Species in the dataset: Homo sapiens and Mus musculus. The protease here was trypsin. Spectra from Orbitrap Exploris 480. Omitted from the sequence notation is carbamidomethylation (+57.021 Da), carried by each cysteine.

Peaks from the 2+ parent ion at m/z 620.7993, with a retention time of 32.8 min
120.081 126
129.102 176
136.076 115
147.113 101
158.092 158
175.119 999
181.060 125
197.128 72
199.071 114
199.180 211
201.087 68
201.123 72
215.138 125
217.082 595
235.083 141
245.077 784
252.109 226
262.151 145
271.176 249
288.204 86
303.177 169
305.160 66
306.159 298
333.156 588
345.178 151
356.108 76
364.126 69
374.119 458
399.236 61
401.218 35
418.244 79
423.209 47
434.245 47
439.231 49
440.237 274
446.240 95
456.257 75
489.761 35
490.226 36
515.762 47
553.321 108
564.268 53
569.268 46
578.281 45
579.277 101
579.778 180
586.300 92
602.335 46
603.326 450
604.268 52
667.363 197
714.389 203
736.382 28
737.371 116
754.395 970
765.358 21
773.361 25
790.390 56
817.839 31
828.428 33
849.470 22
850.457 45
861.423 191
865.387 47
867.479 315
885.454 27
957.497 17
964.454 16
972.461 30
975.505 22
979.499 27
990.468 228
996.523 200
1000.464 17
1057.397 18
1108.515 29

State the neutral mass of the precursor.
From (m/z − 1.00728) × 2 we get 1239.584 Da.

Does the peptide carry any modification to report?
No, there is none to report.

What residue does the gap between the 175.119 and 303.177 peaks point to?
Gap 128.058: glutamine (Q), residue mass 128.059.

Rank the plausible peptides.
DEEISNLHQR
Estimated probability: 99%
Alternatives: none

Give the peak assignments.
y1-NH3 = 158.092, y1 = 175.119, int IS = 201.123, a2 = 217.082, b2 = 245.077, y2 = 303.177, b3-H2O = 356.108, b3 = 374.119, y3-NH3 = 423.209, y7^2 = 434.245, y3 = 440.237, y8-H2O^2 = 489.761, y4 = 553.321, y5 = 667.363, y6-H2O = 736.382, y6-NH3 = 737.371, y6 = 754.395, y7-H2O = 849.470, y7-NH3 = 850.457, y7 = 867.479, y8-NH3 = 979.499, y8 = 996.523

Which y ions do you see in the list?
y1, y2, y3, y4, y5, y6, y7 and y8.

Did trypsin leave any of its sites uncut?
No, none.